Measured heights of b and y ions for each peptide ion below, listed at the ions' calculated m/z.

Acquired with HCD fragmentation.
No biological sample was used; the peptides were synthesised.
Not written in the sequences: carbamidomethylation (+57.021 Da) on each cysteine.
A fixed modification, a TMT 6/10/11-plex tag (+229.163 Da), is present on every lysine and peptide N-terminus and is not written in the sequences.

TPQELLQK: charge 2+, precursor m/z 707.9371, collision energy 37
331.218 <100%> <b1>
376.276 <56%> <y1>
504.334 <55%> <y2>
542.832 <11%> <y7++>
556.329 <8%> <b3>
617.418 <42%> <y3>
685.372 <31%> <b4>
730.502 <27%> <y4>
798.456 <23%> <b5>
859.545 <23%> <y5>
911.540 <17%> <b6>
987.604 <7%> <y6>
1039.599 <12%> <b7>
1084.656 <89%> <y7>

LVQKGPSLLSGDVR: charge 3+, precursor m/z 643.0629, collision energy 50
175.119 <53%> <y1>
274.187 <100%> <y2>
343.254 <33%> <b1>
442.323 <16%> <b2>
464.323 <5%> <b4++>
492.834 <7%> <b5++>
533.268 <2%> <y5>
570.381 <11%> <b3>
584.876 <7%> <b7++>
641.418 <1%> <b8++>
646.352 <2%> <y6>
759.436 <1%> <y7>
943.521 <2%> <y9>
1000.542 <4%> <y10>

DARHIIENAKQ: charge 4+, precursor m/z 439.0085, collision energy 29
147.076 <24%> <y1>
286.671 <1%> <b3++>
345.197 <8%> <b1>
355.201 <6%> <b4++>
355.540 <4%> <b7+++>
393.554 <6%> <b8+++>
411.743 <14%> <b5++>
417.233 <3%> <b9+++>
468.285 <11%> <b6++>
504.334 <21%> <y2>
532.806 <23%> <b7++>
536.319 <100%> <b10+++>
572.335 <1%> <b3>
575.371 <2%> <y3>
589.828 <48%> <b8++>
625.346 <6%> <b9++>
689.414 <1%> <y4>

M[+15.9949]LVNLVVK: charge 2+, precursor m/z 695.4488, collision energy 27
376.276 <100%> <y1>
377.206 <39%> <b1>
475.344 <51%> <y2>
490.290 <22%> <b2>
574.413 <35%> <y3>
589.358 <36%> <b3>
703.401 <13%> <b4>
801.540 <32%> <y5>
816.485 <17%> <b5>
900.608 <14%> <y6>
915.553 <13%> <b6>
1013.692 <16%> <y7>
1014.622 <17%> <b7>

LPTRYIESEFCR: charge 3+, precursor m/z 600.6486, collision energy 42
175.119 <63%> <y1>
335.150 <10%> <y2>
343.254 <100%> <b1>
349.232 <22%> <b4++>
430.763 <4%> <b5++>
440.307 <3%> <b2>
482.218 <35%> <y3>
487.305 <6%> <b6++>
541.355 <13%> <b3>
551.827 <16%> <b7++>
595.343 <15%> <b8++>
611.261 <8%> <y4>
630.296 <4%> <y9++>
659.864 <36%> <b9++>
680.819 <2%> <y10++>
698.293 <43%> <y5>
729.346 <29%> <y11++>
733.398 <6%> <b10++>
827.335 <39%> <y6>
940.419 <20%> <y7>
1103.483 <16%> <y8>
1318.720 <2%> <b9>

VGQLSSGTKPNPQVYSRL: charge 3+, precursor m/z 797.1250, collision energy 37
132.102 <2%> <y1>
288.203 <8%> <y2>
329.239 <76%> <b1>
375.235 <16%> <y3>
386.260 <33%> <b2>
431.743 <6%> <y7++>
514.319 <61%> <b3>
537.291 <4%> <y9++>
538.298 <27%> <y4>
627.403 <31%> <b4>
637.367 <21%> <y5>
658.901 <100%> <b9++>
707.427 <3%> <b10++>
714.435 <13%> <b5>
715.919 <9%> <y10++>
764.448 <57%> <b11++>
766.443 <10%> <y11++>
794.954 <8%> <y12++>
801.467 <9%> <b6>
838.470 <6%> <y13++>
858.488 <9%> <b7>
862.478 <48%> <y7>
877.004 <19%> <b13++>
881.986 <7%> <y14++>
926.538 <7%> <b14++>
938.528 <6%> <y15++>
959.536 <13%> <b8>
1002.557 <4%> <y16++>
1031.068 <13%> <y17++>
1051.586 <6%> <b16++>
1073.574 <61%> <y9>

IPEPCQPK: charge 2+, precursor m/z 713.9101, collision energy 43
343.254 <50%> <b1>
376.276 <41%> <y1>
429.739 <4%> <y5++>
440.307 <3%> <b2>
473.328 <100%> <y2>
569.350 <10%> <b3>
601.387 <7%> <y3>
761.418 <5%> <y4>
858.471 <27%> <y5>
954.492 <1%> <b6>
987.513 <3%> <y6>
1084.566 <9%> <y7>

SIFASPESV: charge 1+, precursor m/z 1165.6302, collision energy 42
118.086 <1%> <y1>
205.118 <2%> <y2>
317.202 <100%> <b1>
430.286 <65%> <b2>
431.214 <2%> <y4>
577.355 <55%> <b3>
648.392 <17%> <b4>
735.424 <4%> <b5>

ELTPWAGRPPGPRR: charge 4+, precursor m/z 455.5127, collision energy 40
175.119 <78%> <y1>
243.151 <2%> <y4++>
291.677 <3%> <y5++>
298.179 <1%> <y8+++>
331.220 <22%> <y2>
340.204 <9%> <y6++>
359.213 <100%> <b1>
416.235 <4%> <y11+++>
418.254 <2%> <y7++>
446.765 <4%> <y8++>
472.297 <67%> <b2>
482.283 <15%> <y9++>
573.345 <49%> <b3>
575.323 <15%> <y10++>
582.347 <4%> <y5>
623.849 <5%> <y11++>
674.373 <2%> <y12++>
679.400 <13%> <y6>

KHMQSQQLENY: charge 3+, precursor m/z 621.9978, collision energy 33
182.081 <22%> <y1>
294.218 <1%> <b1++>
296.124 <14%> <y2>
362.747 <3%> <b2++>
428.267 <4%> <b3++>
492.297 <17%> <b4++>
535.813 <10%> <b5++>
587.428 <4%> <b1>
599.842 <46%> <b6++>
663.871 <100%> <b7++>
720.413 <32%> <b8++>
724.487 <1%> <b2>
784.935 <39%> <b9++>
841.956 <12%> <b10++>